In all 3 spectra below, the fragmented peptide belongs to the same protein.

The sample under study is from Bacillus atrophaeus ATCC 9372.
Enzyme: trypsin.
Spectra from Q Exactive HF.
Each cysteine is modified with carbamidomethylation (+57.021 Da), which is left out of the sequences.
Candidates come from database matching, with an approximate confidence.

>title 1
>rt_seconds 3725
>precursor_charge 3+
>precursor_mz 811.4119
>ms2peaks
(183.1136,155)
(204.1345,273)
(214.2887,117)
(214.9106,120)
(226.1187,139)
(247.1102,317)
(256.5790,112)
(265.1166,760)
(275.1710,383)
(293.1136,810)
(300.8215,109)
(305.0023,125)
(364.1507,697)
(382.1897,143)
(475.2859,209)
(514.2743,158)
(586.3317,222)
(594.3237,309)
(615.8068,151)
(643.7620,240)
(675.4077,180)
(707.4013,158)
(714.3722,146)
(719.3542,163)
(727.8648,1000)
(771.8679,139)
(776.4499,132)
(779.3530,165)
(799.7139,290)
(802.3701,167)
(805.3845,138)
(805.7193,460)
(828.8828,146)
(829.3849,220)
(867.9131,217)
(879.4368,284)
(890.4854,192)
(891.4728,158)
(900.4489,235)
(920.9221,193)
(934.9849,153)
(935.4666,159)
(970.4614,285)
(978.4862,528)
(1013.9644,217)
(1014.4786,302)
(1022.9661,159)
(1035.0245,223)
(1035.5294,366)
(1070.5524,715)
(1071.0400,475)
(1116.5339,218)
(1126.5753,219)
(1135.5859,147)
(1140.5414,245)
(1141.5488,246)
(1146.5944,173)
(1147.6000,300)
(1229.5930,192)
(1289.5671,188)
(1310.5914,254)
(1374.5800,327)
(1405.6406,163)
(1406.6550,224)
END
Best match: YEAISANRIEEEHNTTVSIAGK
How sure: 90%
Close rivals: none
Assigned peaks:
y2 +GK 204.1345
y3 +A 275.1710
y5 +SI 475.2859
y7 +TV 675.4077
y8 +T 776.4499
y9 +N 890.4854
y10++ +H 514.2743
y17++ 934.9849
y18++ +S 978.4862
y19++ +I 1035.0245
y20++ +A 1070.5524
b2 +YE 293.1136
b3 +A 364.1507
b12 1405.6406
b13++ +H 771.8679
b14++ +N 828.8828
b18++ 1022.9661
y21-NH3++ 1126.5753
b16-H2O++ 920.9221
b17-H2O++ 970.4614
b18-H2O++ 1013.9644
b18-NH3++ 1014.4786
a2 265.1166
precursor-NH3+++ 805.7193
b14++ isotope 829.3849
y19++ isotope 1035.5294
b12 isotope 1406.6550

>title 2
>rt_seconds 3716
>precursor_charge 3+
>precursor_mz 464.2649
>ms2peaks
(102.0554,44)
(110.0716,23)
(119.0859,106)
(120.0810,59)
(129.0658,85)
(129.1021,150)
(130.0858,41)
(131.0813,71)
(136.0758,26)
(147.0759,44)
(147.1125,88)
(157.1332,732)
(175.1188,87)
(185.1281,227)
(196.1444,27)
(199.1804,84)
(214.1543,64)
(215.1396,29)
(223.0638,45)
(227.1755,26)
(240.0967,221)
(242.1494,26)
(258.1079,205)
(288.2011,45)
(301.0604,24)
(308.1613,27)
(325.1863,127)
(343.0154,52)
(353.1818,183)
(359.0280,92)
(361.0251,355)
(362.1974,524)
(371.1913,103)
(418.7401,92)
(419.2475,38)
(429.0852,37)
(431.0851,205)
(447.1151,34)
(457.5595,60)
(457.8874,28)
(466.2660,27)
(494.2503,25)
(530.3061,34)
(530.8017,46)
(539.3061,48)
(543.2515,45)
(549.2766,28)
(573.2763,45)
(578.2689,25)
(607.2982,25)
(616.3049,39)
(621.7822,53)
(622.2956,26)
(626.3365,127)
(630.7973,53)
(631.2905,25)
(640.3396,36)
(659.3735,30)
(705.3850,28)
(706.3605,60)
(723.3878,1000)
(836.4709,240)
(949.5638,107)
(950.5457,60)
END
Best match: AIEQILPSNHIR
How sure: 99%
Close rivals: none
Assigned peaks:
y1 +R 175.1188
y2 +I 288.2011
y4 +NH 539.3061
y5 +S 626.3365
y6 +P 723.3878
y6++ 362.1974
y7 +L 836.4709
y7++ 418.7401
y8 +I 949.5638
b2 +AI 185.1281
y6-H2O 705.3850
y6-NH3 706.3605
y9-H2O++ 530.3061
y9-NH3++ 530.8017
a2 157.1332
internal IL-CO 199.1804
internal QI-CO 214.1543
internal IL 227.1755
internal EQ-H2O 240.0967
internal QI 242.1494
internal EQ 258.1079
internal IEQ-H2O 353.1818
internal IEQ 371.1913
internal PSNHI 549.2766
immonium E 102.0554
immonium H 110.0716

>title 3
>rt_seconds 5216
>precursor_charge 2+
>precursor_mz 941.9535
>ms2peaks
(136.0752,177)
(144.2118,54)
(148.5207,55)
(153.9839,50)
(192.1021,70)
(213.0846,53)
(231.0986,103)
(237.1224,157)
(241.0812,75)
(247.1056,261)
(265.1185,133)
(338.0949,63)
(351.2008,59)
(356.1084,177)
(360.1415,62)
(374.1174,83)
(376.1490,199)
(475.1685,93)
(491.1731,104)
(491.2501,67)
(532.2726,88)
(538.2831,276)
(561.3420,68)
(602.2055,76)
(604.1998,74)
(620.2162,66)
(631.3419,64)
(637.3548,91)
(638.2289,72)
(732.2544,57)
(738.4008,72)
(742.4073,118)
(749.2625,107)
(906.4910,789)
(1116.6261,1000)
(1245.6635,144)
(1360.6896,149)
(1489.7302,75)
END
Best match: YTEEDEPLPATVYVEK
How sure: 99%
Close rivals: none
Assigned peaks:
y4 538.2831
y5 +V 637.3548
y6 +T 738.4008
y8 +PA 906.4910
y10 +PL 1116.6261
y11 +E 1245.6635
y12 +D 1360.6896
y13 +E 1489.7302
b2 +YT 265.1185
b5 +EED 638.2289
b2-H2O 247.1056
b3-H2O 376.1490
b5-H2O 620.2162
b6-H2O 749.2625
a2 237.1224
internal TE-H2O 213.0846
internal TE 231.0986
internal EED-H2O 356.1084
internal TEE 360.1415
internal EED 374.1174
internal TEED 475.1685
internal VYVE 491.2501
internal PATVY 532.2726
internal PATVYV 631.3419
immonium Y 136.0752

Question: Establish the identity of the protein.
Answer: Diaminopimelate decarboxylase (lysA, A0ABM5LYD0).

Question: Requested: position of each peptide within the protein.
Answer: AIEQILPSNHIR (189-200), YTEEDEPLPATVYVEK (253-268), YEAISANRIEEEHNTTVSIAGK (338-359).

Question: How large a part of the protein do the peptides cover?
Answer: The peptides cover 50 of the 439 residues, i.e. 11%.